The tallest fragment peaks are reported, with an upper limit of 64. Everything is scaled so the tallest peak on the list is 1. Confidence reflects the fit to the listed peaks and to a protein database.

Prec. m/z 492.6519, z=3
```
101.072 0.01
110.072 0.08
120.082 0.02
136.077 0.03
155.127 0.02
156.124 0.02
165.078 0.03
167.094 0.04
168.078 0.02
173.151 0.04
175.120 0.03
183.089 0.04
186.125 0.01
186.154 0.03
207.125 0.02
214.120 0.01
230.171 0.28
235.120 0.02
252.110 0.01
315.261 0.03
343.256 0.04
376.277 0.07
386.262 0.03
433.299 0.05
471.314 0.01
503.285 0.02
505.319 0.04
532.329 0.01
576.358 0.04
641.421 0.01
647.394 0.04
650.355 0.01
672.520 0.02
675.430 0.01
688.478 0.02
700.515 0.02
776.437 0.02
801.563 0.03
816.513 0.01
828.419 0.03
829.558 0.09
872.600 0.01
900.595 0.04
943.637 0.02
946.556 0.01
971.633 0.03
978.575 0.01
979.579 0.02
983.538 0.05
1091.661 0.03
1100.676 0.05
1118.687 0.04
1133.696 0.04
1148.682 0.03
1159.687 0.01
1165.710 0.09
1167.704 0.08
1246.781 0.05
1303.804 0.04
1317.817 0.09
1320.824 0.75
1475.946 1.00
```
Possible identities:
1. (tmt)-LK(tmt)EAAEK(tmt) | 99%
Modifications: a TMT 6/10/11-plex tag on the N-terminus, a TMT 6/10/11-plex tag on K2 and a TMT 6/10/11-plex tag on K7 | Molecular formula: C58[13C]12H121N12[15N]3O18 | Monoisotopic mass: 1474.9328 Da | Precursor error: +0.7 ppm | Intensity explained: 49% | Backbone bonds with an ion: 6 of 6 | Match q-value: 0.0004 | Residues the ladder does not order: none
Matched peaks: 1475.946 p; 230.171 tag ion; 829.558 b3; 376.277 y1; 1100.676 b6; 1133.696 y6; 647.394 y4; 900.595 b4; 343.256 b1; 505.319 y2; 576.358 y3; 315.261 a1; 801.563 a3; 971.633 b5; 776.437 y5; 672.520 a2; 700.515 b2; 943.637 a5; 872.600 a4

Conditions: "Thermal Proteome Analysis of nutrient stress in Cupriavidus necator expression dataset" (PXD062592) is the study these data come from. The analysed material came from Cupriavidus necator H16. Sample details: strain: H16; material: cells. Protease for the digest: trypsin. Acquisition instrument: Q Exactive. Charge deconvolution was applied to those fragments whose charge was readable.